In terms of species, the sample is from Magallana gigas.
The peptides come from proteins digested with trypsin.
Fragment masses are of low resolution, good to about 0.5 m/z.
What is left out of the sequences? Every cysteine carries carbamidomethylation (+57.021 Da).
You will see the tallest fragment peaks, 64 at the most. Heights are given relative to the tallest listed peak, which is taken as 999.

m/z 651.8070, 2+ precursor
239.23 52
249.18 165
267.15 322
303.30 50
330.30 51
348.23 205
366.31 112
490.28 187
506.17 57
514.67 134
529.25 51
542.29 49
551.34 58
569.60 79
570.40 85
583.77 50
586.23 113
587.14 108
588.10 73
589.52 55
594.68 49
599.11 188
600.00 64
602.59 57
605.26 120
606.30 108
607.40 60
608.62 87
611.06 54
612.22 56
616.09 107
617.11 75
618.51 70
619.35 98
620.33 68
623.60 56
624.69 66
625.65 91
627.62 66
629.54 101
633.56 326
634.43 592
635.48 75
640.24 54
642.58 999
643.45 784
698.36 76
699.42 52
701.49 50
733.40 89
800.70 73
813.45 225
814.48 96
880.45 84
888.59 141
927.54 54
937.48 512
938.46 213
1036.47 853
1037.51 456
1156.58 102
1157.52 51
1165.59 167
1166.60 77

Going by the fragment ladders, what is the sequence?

With a charge of 2+, the precursor at m/z 651.8070 amounts to 1301.599 Da as a neutral molecule.

The y ladder begins at 19.018 (water plus a proton) and is read from the C-terminus:
y 490.28: +471.26 = unidentified residues
y 605.26: +114.98 = D
y 733.40: +128.14 = K/Q
y 880.45: +147.05 = F
y 937.48: +57.03 = G
y 1036.47: +98.99 = V
y 1165.59: +129.12 = E
Spacing between the final y ion and MH+: 137.02 = H

b series, N-terminal residue first, counted from a proton (1.007):
b2 267.15: +266.14 = a gap, perhaps E + H
b3 366.31: +99.16 = V
b5 570.40: +204.09 = a gap, perhaps F + G, or G + M(+15.99)
b6 698.36: +127.96 = K/Q
b7 813.45: +115.09 = D
b8 927.54: +114.09 = N
b10 1156.58: +229.04 = a gap, perhaps D + N, or K/Q + T
Last b -> MH+ - H2O (whole peptide): 128.02 = K/Q

What the steps support is HEVGF(K/Q)DN[229.04 Da](K/Q); they leave the rest open.

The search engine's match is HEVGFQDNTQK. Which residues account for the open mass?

229.04: TQ, 229.106 by calculation
Calculated mass 1301.600 Da; observed 1301.599 Da.

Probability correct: 0.99
Interpreted peaks: a2 = 239.23 | b2-H2O = 249.18 | b2 = 267.15 | y5(2+) = 303.30 | b3-H2O = 348.23 | b3 = 366.31 | y4 = 490.28 | a5 = 542.29 | b5 = 570.40 | y5 = 605.26 | precursor-H2O(2+) = 642.58 | b6 = 698.36 | y6 = 733.40 | b7 = 813.45 | b7 iso1 = 814.48 | y7 = 880.45 | b8 = 927.54 | y8 = 937.48 | y8 iso1 = 938.46 | y9 = 1036.47 | y9 iso1 = 1037.51 | b10 = 1156.58 | b10 iso1 = 1157.52 | y10 = 1165.59 | y10 iso1 = 1166.60